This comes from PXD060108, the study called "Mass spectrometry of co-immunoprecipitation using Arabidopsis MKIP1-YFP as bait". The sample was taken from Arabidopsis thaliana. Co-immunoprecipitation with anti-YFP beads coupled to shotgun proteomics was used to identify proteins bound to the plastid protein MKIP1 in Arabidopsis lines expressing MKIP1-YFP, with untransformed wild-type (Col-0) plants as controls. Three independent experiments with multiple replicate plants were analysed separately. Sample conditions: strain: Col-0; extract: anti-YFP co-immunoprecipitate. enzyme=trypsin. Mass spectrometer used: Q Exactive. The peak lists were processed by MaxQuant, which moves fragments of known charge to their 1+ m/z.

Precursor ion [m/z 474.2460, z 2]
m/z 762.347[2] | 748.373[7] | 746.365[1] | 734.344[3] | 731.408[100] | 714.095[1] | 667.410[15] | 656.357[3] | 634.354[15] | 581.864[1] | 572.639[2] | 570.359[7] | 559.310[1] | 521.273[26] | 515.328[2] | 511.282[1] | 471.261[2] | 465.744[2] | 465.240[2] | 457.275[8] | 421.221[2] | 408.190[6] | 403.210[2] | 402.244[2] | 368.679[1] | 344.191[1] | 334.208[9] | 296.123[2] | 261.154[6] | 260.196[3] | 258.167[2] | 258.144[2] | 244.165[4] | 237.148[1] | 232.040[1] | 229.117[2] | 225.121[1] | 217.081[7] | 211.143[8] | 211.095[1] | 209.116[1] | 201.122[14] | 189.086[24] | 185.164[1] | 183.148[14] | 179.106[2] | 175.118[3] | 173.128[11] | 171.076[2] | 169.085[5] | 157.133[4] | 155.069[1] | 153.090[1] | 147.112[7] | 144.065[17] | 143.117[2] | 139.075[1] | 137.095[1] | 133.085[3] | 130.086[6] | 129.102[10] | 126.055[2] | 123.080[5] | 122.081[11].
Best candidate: DTPLLM(+15.99)NK
Conf.: 0.99
PTMs: oxidation on M6 | Formula: C40H70N10O14S | Calculated mass: 946.4794 Da | Mass error: -2.0 ppm | Bond coverage: 6 of 7 | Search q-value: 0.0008 | From protein: Maturase K (matK, P56784) | Protein's organism: Arabidopsis thaliana | Order taken from the database: D1-T2
Identified fragments: 147.112: y1+ +K, 261.154: y2+ +N, 408.190: y3+ +M(+15.99), 521.273: y4+ +L, 634.354: y5+ +L, 731.408: y6+ +P, 217.081: b2+ +DT, 129.102: y1-H2O+, 130.086: y1-NH3+, 344.191: y3-CH4SO+, 457.275: y4-CH4SO+, 570.359: y5-CH4SO+, 667.410: y6-CH4SO+, 296.123: b3-H2O+, 189.086: a2+, 465.240: precursor-H2O++, 183.148: int. PL-CO, 211.143: int. PL, 471.261: int. PLLM(+15.99), 465.744: precursor-H2O++ isotope